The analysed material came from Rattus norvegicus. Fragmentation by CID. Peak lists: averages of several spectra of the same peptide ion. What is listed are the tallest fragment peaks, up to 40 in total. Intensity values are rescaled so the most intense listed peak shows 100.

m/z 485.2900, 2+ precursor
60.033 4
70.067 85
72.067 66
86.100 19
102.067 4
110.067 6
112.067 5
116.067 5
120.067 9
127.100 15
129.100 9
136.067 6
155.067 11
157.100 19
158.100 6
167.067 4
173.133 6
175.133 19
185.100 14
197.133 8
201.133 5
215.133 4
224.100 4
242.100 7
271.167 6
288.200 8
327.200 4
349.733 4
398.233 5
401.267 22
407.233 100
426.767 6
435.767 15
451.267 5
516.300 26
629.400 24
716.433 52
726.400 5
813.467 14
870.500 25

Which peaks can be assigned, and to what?
y2	288.20
y4	516.30
y5	629.40
y6	716.43
y7	813.47
y7^2+	407.23
y8	870.50
y8^2+	435.77
b2	157.10
y2-NH3	271.17
y7-H2O^2+	398.23
y8-H2O^2+	426.77
a2	129.10
imm P	70.07
b2 iso1	158.10

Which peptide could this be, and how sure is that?
VGPSLDLLR (near certain, 99%)

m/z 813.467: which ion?
At m/z 813.467 the ion is y7, which denotes the last 7 residues (PSLDLLR), charge 1+.

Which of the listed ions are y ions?
y2, y4, y5, y6, y7 and y8.

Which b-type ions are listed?
b2.

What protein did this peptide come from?
Protein FAM151A (Fam151a, Q642A7), residues 154 to 162.